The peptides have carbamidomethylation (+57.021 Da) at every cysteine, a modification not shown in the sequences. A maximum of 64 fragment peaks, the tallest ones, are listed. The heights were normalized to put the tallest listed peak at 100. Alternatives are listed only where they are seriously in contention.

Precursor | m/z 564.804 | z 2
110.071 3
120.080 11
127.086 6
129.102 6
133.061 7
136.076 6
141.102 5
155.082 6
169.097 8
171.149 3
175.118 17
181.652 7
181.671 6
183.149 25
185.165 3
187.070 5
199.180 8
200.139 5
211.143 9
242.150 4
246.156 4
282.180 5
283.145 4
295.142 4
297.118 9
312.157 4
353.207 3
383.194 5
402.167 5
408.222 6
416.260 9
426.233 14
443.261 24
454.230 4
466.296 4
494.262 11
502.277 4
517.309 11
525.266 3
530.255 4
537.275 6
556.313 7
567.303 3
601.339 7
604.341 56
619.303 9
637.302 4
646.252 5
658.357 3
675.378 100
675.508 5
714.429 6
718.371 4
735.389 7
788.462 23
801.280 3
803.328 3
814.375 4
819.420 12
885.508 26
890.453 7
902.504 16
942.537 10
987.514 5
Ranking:
1) AN(+0.98)GPIASTGLAR: very strong
Mods: deamidation on N2
Calculated monoisotopic mass: 1127.5935 Da
Explained intensity: 60%
Source protein: Methyltransferase type 12 domain-containing protein (Rv2954c, I6X5U4)
Organism: Mycobacterium tuberculosis
Order taken from the database: A1-N2, G9-L10
Assignments:
110.071 3 unassigned
120.080 11 unassigned
127.086 6 internal GP-CO
129.102 6 unassigned
133.061 7 unassigned
136.076 6 unassigned
141.102 5 unassigned
155.082 6 internal GP
169.097 8 unassigned
171.149 3 unassigned
175.118 17 y1
181.652 7 unassigned
181.671 6 unassigned
183.149 25 internal PI-CO
185.165 3 unassigned
187.070 5 b2
199.180 8 unassigned
200.139 5 unassigned
211.143 9 internal PI
242.150 4 internal GLA
246.156 4 y2
282.180 5 internal PIA
283.145 4 unassigned
295.142 4 unassigned
297.118 9 unassigned
312.157 4 unassigned
353.207 3 unassigned
383.194 5 internal N(+0.98)GPI
402.167 5 unassigned
408.222 6 unassigned
416.260 9 y4
426.233 14 a5
443.261 24 y9++
454.230 4 b5
466.296 4 unassigned
494.262 11 unassigned
502.277 4 unassigned
517.309 11 y5
525.266 3 b6
530.255 4 unassigned
537.275 6 unassigned
556.313 7 unassigned
567.303 3 unassigned
601.339 7 unassigned
604.341 56 y6
619.303 9 unassigned
637.302 4 unassigned
646.252 5 unassigned
658.357 3 y7-NH3
675.378 100 y7
675.508 5 unassigned
714.429 6 unassigned
718.371 4 unassigned
735.389 7 unassigned
788.462 23 y8
801.280 3 unassigned
803.328 3 unassigned
814.375 4 unassigned
819.420 12 unassigned
885.508 26 y9
890.453 7 unassigned
902.504 16 unassigned
942.537 10 y10
987.514 5 unassigned

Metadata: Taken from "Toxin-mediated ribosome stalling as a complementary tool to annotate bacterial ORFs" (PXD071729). Sample source (organism): Mycobacterium tuberculosis H37Rv. Digest: trypsin. The instrument used was Orbitrap Eclipse.